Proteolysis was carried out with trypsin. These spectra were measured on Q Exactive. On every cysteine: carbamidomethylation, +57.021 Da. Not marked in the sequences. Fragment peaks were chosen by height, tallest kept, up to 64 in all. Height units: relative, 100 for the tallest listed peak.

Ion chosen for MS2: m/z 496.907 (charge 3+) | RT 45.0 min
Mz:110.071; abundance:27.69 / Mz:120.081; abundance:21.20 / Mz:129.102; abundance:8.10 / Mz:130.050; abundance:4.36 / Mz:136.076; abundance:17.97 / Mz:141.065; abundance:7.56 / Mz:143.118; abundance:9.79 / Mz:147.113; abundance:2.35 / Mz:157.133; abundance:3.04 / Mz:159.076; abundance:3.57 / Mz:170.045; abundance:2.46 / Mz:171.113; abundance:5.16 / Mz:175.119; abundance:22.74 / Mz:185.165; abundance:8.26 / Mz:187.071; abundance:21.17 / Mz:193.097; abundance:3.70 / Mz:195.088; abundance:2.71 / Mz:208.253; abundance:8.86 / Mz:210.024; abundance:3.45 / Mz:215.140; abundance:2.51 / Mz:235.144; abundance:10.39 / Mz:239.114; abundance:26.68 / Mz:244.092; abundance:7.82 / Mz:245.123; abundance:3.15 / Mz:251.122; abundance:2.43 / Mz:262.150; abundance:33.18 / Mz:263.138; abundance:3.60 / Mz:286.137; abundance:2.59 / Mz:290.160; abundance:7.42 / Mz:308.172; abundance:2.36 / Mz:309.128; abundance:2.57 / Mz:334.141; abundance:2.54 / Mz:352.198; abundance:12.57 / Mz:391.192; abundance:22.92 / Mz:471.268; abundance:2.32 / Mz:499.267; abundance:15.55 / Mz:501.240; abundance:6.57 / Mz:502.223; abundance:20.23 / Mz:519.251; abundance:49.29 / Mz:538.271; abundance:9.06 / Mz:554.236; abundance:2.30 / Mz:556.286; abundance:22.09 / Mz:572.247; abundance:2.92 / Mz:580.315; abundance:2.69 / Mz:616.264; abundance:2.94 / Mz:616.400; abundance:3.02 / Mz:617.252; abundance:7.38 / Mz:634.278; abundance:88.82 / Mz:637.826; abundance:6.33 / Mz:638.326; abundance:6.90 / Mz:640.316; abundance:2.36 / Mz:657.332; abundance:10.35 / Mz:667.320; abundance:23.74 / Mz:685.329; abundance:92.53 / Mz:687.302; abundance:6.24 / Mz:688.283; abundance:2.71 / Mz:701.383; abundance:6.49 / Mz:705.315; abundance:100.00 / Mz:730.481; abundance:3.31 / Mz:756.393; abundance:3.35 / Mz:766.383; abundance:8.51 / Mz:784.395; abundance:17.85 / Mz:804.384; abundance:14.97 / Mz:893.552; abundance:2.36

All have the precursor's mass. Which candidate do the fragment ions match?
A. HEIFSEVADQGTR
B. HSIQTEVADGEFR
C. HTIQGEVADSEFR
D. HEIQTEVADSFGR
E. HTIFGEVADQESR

Option E, HTIFGEVADQESR. Compare the matched b and y ions: 1 for A, 1 for B, 4 for C, 1 for D and 13 for E.

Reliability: very strong, 99%
Annotated peaks:
- 175.119: y(1)
- 262.150: y(2)
- 391.192: y(3)
- 519.251: y(4)
- 634.278: y(5)
- 705.315: y(6)
- 804.384: y(7)
- 239.114: b(2)
- 352.198: b(3)
- 499.267: b(4)
- 556.286: b(5)
- 685.329: b(6)
- 784.395: b(7)
- 245.123: y(2)-NH3
- 501.240: y(4)-H2O
- 502.223: y(4)-NH3
- 251.122: y(4)-H2O²⁺
- 616.264: y(5)-H2O
- 617.252: y(5)-NH3
- 309.128: y(5)-NH3²⁺
- 687.302: y(6)-H2O
- 688.283: y(6)-NH3
- 538.271: b(5)-H2O
- 667.320: b(6)-H2O
- 766.383: b(7)-H2O
- 471.268: a(4)
- 657.332: a(6)
- 143.118: internal VA-CO
- 159.076: internal GE-CO
- 171.113: internal VA
- 187.071: internal GE
- 215.140: internal TI
- 244.092: internal DQ
- 286.137: internal GEV
- 334.141: internal FGE
- 110.071: immonium H
- 120.081: immonium F